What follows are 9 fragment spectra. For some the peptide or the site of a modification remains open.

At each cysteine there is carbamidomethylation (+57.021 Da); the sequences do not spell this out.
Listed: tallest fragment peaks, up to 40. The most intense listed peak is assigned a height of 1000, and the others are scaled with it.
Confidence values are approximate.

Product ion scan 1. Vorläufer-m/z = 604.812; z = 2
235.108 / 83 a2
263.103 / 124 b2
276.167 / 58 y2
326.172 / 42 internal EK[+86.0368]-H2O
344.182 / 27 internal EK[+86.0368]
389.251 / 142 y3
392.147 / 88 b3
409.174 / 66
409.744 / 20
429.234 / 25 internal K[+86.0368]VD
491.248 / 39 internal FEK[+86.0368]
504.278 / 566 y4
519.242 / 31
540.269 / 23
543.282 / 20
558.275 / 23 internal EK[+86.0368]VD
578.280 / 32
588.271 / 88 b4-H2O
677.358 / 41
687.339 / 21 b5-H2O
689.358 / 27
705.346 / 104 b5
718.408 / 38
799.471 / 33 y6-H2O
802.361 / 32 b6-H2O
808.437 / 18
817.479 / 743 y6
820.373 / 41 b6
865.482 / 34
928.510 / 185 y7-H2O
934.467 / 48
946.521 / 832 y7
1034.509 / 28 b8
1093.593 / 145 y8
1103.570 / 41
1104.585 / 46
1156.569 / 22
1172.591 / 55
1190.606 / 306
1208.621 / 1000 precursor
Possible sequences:
* DFEK[+86.0368]VDLTR	highly likely
Monoisotopic mass: 1207.6085 Da; Observed mass: 1207.609 Da

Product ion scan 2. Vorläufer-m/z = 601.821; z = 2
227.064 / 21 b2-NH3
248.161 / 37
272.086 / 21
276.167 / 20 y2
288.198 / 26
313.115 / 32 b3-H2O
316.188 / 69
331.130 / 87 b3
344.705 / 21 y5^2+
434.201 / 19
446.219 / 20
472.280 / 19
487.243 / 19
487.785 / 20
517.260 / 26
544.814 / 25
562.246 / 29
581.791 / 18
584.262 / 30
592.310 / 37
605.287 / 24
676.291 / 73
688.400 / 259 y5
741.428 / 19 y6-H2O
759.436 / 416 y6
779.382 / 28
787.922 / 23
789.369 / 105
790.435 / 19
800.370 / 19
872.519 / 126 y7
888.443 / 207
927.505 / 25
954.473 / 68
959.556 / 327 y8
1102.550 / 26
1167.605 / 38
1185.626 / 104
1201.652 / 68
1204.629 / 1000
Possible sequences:
* DQSIAPK[+86.0368]TTR	highly likely
Monoisotopic mass: 1201.6303 Da; Observed mass: 1201.627 Da

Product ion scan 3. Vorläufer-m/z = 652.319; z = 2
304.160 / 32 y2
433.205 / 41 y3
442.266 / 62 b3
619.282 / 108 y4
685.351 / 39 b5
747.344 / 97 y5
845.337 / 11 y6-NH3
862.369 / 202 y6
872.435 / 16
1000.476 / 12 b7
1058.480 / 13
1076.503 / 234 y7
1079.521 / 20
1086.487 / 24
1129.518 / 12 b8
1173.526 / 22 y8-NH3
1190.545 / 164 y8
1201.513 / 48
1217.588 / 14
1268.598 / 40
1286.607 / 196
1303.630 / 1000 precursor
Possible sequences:
* LNK[+86.0368]DQWEER	highly likely
Monoisotopic mass: 1302.6204 Da; Observed mass: 1302.623 Da

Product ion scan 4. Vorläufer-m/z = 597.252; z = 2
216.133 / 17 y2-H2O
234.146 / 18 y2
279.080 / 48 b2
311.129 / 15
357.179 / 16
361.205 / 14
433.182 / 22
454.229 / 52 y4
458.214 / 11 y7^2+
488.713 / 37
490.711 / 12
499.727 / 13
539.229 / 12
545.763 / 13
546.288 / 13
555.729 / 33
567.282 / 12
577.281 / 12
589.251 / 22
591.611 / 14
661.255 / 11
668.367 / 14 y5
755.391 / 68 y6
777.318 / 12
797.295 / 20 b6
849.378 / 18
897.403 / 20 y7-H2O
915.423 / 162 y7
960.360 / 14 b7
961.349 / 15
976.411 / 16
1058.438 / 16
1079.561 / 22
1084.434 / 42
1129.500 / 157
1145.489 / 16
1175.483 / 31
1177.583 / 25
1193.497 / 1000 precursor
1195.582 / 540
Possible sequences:
* M[+15.9949]MCSK[+86.0368]GYSK	about even
* MM[+15.9949]CSK[+86.0368]GYSK	less likely
Observed mass: 1192.489 Da

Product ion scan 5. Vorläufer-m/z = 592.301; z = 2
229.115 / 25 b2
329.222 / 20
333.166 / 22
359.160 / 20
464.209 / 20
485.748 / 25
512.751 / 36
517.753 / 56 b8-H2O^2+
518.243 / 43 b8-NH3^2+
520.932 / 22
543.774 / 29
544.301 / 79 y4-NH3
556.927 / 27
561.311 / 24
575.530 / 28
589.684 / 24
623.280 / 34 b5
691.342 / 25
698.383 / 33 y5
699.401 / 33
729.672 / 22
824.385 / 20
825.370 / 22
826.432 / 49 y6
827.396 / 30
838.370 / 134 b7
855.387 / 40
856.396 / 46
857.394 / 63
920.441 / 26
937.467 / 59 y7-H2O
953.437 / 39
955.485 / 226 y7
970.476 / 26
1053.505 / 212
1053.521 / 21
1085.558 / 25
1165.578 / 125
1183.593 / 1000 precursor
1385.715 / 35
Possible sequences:
* VEEQHTNK[+86.0368]L	highly likely
Monoisotopic mass: 1182.5881 Da; Observed mass: 1182.587 Da; Termini: one end was not made by the enzyme

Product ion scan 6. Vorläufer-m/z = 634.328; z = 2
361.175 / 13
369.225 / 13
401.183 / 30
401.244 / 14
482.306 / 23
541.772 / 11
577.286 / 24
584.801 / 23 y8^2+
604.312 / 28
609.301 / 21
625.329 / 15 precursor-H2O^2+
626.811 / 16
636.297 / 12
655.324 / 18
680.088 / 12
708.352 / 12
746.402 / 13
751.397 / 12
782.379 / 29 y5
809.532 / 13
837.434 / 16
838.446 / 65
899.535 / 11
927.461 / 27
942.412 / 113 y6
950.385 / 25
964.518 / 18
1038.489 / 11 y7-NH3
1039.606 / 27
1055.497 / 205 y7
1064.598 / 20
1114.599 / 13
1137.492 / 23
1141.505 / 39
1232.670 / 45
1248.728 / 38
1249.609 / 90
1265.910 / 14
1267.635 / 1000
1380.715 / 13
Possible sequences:
* VLICKNCFK[+86.0368]	about even
* VLICK[+86.0368]NCFK	less likely
Observed mass: 1266.641 Da

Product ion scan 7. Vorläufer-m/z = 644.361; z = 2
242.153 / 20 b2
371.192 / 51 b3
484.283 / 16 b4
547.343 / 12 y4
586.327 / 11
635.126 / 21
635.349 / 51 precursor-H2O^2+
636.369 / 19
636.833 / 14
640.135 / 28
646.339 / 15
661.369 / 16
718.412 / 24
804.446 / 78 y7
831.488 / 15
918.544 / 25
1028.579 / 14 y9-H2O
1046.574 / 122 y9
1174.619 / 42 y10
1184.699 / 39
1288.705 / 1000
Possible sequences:
* LQELEGAVK[+86.0368]SK	highly likely
Monoisotopic mass: 1286.7082 Da; Observed mass: 1286.707 Da

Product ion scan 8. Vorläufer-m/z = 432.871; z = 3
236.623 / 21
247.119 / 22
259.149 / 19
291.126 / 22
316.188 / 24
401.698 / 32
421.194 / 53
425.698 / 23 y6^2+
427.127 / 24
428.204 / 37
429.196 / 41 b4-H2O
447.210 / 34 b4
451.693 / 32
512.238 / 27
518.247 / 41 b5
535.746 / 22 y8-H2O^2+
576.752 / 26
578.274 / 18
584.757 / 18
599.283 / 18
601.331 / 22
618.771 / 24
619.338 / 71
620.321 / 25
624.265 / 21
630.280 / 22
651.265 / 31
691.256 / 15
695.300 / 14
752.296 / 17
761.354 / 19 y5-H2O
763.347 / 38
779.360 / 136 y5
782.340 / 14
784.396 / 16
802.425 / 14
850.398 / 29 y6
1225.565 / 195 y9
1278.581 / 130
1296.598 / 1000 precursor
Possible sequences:
* AHHTACK[+86.0368]EEK	less likely
* AHHTACKEEK[+86.0368]	less likely
Observed mass: 1295.591 Da

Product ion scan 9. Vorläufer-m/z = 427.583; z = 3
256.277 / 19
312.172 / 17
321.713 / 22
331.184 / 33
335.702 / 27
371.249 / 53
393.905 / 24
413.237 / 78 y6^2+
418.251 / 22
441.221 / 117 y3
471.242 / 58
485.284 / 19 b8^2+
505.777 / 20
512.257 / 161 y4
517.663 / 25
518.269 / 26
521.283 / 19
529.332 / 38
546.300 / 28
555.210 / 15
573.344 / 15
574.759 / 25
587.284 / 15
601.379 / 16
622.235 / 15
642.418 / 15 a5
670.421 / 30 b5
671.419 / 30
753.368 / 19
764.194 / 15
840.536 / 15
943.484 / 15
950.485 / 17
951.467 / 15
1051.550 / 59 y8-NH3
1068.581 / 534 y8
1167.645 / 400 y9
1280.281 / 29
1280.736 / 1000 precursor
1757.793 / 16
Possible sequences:
* LVKDK[+86.0368]VAEHR	highly likely
Monoisotopic mass: 1279.7248 Da; Observed mass: 1279.727 Da

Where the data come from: The biological material was derived from Mus musculus. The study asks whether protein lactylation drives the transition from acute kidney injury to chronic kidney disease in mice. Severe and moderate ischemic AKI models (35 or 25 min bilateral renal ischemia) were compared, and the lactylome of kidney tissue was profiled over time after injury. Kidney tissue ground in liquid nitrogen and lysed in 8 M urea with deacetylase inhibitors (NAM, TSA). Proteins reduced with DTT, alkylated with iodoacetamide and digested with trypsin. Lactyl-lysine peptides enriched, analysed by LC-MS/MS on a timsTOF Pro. The sample was digested using trypsin. The experiment used timsTOF Pro as its mass spectrometer. Where isotope peaks gave a fragment's charge, it was converted to its singly charged m/z.